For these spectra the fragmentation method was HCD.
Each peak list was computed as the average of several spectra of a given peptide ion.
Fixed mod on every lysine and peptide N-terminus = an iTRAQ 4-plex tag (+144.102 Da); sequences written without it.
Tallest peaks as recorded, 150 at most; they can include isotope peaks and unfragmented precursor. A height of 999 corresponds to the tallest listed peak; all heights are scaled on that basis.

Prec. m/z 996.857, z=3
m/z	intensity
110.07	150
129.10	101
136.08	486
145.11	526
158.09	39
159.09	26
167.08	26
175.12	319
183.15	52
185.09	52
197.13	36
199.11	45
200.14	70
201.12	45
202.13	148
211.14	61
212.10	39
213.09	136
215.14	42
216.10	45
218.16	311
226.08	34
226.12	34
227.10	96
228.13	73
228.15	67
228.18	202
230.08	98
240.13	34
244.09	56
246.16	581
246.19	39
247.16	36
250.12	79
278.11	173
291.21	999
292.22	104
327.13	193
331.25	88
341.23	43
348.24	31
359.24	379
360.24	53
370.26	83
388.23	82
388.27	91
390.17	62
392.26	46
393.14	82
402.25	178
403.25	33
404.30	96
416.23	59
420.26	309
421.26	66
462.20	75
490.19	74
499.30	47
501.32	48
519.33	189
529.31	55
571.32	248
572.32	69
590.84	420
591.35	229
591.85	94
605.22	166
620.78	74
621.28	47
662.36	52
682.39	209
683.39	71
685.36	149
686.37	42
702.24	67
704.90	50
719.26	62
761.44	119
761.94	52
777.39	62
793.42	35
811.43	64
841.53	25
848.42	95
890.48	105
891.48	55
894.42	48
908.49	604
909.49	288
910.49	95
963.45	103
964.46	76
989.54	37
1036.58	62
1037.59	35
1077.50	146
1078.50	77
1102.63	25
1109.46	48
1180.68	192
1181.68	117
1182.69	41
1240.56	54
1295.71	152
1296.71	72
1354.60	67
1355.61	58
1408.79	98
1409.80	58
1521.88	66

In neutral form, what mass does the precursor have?
Neutral mass: 2987.549 Da; formula: (m/z − 1.00728) × 3.

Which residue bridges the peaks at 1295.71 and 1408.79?
The observed gap, 113.08, agrees with the residue mass of leucine or isoleucine (L/I), 113.08.

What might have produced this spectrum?
TLPDNYDNYNILIDKPEYVEK
Reliability: 0.99

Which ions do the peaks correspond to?
* 291.21 = y1
* 908.49 = y6
* 246.16 = b1
* 145.11 = cleaved tag
* 136.08 = Imm-Y
* 590.84 = y7²⁺
* 359.24 = b2
* 218.16 = a1
* 420.26 = y2
* 909.49 = y6+i
* 571.32 = b4
* 591.35 = y7²⁺+i
* 682.39 = y4
* 327.13 = internal-PDN
* 1180.68 = y7
* 519.33 = y3
* 402.25 = y2-H2O
* 278.11 = internal-NY
* 605.22 = internal-PDNYD
* 1295.71 = y8
* 685.36 = b5
* 1077.50 = b8
* 213.09 = internal-PD
* 761.44 = y10²⁺
* 1181.68 = y7+i
* 890.48 = y6-H2O
* 292.22 = y1+i
* 963.45 = b7
* 230.08 = internal-DN
* 1408.79 = y9
* 227.10 = internal-PE
* 848.42 = b6
* 910.49 = y6+2i
* 591.85 = y7²⁺+2i
* 331.25 = a2
* 370.26 = internal-KP
* 388.23 = internal-DK
* 393.14 = internal-DNY
* 250.12 = internal-NY-CO
* 1078.50 = b8+i
* 964.46 = b7+i
* 490.19 = internal-PDNY
* 228.13 = internal-NI
* 1296.71 = y8+i
* 683.39 = y4+i
* 200.14 = internal-NI-CO
* 572.32 = b4+i
* 1354.60 = b10
* 1521.88 = y10
* 421.26 = y2+i
* 811.43 = y5
* 390.17 = internal-PEY
* 719.26 = internal-PDNYDN
* 211.14 = internal-LP
* 1355.61 = b10+i
* 1409.80 = y9+i
* 891.48 = y6-H2O+i
* 1240.56 = b9
* 360.24 = b2+i
* 185.09 = internal-PD-CO
* 761.94 = y10²⁺+i
* 183.15 = internal-LP-CO
* 662.36 = internal-KPEY
* 704.90 = y9²⁺
* 501.32 = y3-H2O
* 499.30 = internal-KPE
* 199.11 = internal-PE-CO
* 341.23 = b2-H2O
* 686.37 = b5+i
* 1182.69 = y7+2i
* 247.16 = b1+i
* 793.42 = y5-H2O
* 403.25 = y2-H2O+i

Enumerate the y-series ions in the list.
y1, y2, y3, y4, y5, y6, y7, y8, y9 and y10.

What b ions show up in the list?
b1, b2, b4, b5, b6, b7, b8, b9 and b10.

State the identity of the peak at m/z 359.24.
It is b2 at m/z 359.24: the first 2 residues (TL), charge 1+.